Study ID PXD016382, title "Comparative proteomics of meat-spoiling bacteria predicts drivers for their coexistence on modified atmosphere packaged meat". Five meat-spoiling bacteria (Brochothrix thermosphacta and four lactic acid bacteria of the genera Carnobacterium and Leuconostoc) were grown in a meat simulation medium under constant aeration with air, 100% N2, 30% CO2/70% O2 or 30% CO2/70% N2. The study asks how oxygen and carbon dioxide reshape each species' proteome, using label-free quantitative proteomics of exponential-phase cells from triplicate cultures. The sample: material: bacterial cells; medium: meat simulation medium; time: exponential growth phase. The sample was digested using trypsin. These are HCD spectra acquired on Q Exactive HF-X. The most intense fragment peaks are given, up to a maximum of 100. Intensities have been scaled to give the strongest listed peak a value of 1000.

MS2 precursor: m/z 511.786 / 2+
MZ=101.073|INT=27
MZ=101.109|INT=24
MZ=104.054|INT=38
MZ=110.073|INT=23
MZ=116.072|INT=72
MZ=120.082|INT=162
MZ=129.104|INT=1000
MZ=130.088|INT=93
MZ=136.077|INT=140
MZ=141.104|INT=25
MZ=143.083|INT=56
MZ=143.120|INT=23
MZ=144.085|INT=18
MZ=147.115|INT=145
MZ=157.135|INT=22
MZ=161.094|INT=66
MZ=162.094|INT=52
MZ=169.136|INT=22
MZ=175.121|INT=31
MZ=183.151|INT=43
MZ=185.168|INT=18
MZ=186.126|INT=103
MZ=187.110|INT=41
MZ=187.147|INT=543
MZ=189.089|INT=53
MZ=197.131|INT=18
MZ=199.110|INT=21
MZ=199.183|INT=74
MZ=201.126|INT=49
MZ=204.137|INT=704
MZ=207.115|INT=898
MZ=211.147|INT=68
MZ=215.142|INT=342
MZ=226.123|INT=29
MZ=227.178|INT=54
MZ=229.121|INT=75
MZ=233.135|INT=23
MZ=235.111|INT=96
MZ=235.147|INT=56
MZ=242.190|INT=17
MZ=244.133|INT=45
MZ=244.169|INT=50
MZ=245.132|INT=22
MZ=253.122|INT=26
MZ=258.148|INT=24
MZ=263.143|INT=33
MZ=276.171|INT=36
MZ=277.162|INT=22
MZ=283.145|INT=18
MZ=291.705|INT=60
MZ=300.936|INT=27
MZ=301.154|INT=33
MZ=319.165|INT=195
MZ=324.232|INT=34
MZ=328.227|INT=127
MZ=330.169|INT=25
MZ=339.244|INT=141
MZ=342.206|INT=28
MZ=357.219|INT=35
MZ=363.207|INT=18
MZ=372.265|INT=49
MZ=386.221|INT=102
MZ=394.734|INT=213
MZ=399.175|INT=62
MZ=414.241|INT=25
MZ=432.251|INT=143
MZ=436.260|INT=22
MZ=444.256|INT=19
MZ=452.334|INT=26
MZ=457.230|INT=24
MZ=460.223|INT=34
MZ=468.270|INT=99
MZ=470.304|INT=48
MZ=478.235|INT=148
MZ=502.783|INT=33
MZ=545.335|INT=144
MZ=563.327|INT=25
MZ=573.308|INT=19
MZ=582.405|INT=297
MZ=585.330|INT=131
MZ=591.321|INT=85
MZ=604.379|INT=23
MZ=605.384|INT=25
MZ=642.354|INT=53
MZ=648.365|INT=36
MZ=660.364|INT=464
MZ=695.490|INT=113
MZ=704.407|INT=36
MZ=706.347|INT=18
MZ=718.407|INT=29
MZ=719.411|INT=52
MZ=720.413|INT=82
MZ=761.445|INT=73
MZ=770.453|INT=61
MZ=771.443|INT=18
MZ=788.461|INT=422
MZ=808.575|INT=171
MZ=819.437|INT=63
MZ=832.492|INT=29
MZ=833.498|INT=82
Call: SFKDILDGK
ID confidence: 99%
Monoisotopic mass: 1021.5444 Da | Neutral mass: 1021.557 Da
Peak assignments: 129.104 -> y1-H2O, 207.115 -> a2, 204.137 -> y2, 660.364 -> y6, 788.461 -> y7, 394.734 -> y7^2+, 319.165 -> y3, 120.082 -> imm(F), 478.235 -> b4, 147.115 -> y1, 545.335 -> y5, 432.251 -> y4, 186.126 -> y2-H2O, 386.221 -> y7-NH3^2+, 468.270 -> y8^2+, 235.111 -> b2, 130.088 -> y1-NH3, 591.321 -> b5, 229.121 -> DI internal, 199.183 -> IL-CO internal, 819.437 -> b7, 770.453 -> y7-H2O, 227.178 -> IL internal, 642.354 -> y6-H2O, 201.126 -> DI-CO internal, 470.304 -> KDIL internal, 244.133 -> KD internal, 187.110 -> y2-NH3, 704.407 -> b6, 357.219 -> KDI internal, 460.223 -> b4-H2O, 301.154 -> y3-H2O, 502.783 -> prec-H2O^2+, 342.206 -> DIL internal, 563.327 -> a5, 414.241 -> y4-H2O, 101.109 -> imm(K), 573.308 -> b5-H2O, 363.207 -> b3